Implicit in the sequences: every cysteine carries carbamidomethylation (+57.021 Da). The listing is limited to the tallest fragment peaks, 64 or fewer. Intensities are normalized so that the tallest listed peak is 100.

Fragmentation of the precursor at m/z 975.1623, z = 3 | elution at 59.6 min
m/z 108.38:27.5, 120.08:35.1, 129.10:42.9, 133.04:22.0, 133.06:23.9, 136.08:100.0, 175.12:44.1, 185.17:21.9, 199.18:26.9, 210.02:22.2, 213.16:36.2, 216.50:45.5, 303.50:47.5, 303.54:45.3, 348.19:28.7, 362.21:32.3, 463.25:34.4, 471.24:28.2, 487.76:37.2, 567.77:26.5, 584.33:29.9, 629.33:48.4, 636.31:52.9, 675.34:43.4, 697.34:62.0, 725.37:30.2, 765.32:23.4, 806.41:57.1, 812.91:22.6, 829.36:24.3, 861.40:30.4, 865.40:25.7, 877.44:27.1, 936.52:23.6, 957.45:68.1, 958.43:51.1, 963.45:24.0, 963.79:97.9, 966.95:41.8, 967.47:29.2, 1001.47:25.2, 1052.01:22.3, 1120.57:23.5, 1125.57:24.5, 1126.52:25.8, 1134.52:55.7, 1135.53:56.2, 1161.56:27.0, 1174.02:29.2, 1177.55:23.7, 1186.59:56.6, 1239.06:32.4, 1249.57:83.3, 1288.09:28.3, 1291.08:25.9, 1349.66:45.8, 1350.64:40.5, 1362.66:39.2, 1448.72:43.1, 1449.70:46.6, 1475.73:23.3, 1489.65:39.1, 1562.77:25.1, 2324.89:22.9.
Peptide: IVEELKPDFDYVIIDCPAGIEQGFR
Estimated probability: 0.99
PTMs: only the fixed ones
Elemental formula: C133H203N31O41S
Theoretical neutral mass: 2922.4473 Da
Matched intensity: 43%
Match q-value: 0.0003
From protein: Septum site-determining protein MinD (minD, A0ABT6TFX7)
Position in protein: 105-129
Order not fixed by the main ion series: I1-V2, K6-D10, G19-I20, E21-F24
Fragment matches: 120.08 -> imm. F; 133.04 -> imm. C(cam); 136.08 -> imm. Y; 175.12 -> y1; 185.17 -> a2; 213.16 -> b2; 471.24 -> b4; 487.76 -> y9²⁺; 567.77 -> y10²⁺; 584.33 -> b5; 636.31 -> y5; 675.34 -> b11²⁺; 806.41 -> y7; 877.44 -> y8; 966.95 -> b16-NH3²⁺; 1134.52 -> y10; 1135.53 -> y10 isotope; 1161.56 -> y20-H2O²⁺; 1186.59 -> b10; 1249.57 -> y11; 1349.66 -> b11; 1362.66 -> y12; 1448.72 -> b12; 1475.73 -> y13

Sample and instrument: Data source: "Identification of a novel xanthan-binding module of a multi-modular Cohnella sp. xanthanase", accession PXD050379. Organism(s): Cohnella sp. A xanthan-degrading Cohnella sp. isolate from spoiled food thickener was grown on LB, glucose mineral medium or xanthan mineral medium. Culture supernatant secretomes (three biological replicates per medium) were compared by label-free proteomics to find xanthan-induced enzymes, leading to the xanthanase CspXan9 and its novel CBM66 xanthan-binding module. Sample conditions: strain: 56 VKM B-36720; genome: JAZDQE000000000; material: culture supernatant (secretome); extract: in-gel tryptic digest. Protein cleavage by trypsin. The measurements used Q Exactive HF as the mass spectrometer and HCD for fragmentation.